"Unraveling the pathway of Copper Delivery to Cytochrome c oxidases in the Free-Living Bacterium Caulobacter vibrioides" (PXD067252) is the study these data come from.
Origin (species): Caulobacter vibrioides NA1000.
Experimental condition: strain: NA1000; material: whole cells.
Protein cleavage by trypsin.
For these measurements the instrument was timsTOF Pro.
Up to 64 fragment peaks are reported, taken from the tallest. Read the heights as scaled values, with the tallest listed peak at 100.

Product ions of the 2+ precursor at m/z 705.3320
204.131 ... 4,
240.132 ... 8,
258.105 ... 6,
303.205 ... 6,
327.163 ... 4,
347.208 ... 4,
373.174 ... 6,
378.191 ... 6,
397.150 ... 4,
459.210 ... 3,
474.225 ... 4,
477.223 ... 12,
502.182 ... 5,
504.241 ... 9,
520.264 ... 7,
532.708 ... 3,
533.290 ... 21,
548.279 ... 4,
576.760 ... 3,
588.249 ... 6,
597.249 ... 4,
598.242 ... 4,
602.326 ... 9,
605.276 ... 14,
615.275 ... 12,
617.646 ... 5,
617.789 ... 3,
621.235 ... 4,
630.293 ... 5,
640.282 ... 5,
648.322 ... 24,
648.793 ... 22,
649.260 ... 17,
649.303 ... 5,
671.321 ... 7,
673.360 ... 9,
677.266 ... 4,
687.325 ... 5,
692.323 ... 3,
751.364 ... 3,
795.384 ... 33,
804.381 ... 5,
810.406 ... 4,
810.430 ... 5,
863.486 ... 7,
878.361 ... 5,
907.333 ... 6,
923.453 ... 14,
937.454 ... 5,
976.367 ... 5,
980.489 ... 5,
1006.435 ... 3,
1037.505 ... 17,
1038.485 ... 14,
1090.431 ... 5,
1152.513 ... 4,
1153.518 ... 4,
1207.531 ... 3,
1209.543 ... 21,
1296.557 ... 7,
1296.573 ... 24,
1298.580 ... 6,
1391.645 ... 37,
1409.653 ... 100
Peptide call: LSGDGGQFDTEVGK [near certain]
Mods: none
Precursor mass error: +1.7 ppm
Cleavages seen: 10 of 13
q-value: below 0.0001
Source protein: Uncharacterized protein (CCNA_02436, A0A0H3CC34)
Matched peaks: 204.131 (y2+), 303.205 (y3+), 533.290 (y5+), 648.322 (y6+), 795.384 (y7+), 923.453 (y8+), 1037.505 (y10+), 1152.513 (y11+), 576.760 (y11++), 1209.543 (y12+), 605.276 (y12++), 1296.573 (y13+), 648.793 (y13++), 373.174 (b4+), 615.275 (b7+), 640.282 (y13-NH3++), 240.132 (b3-H2O+), 598.242 (b7-NH3+), 1090.431 (b11-NH3+), 1409.653 (precursor+), 1153.518 (y11+ iso1)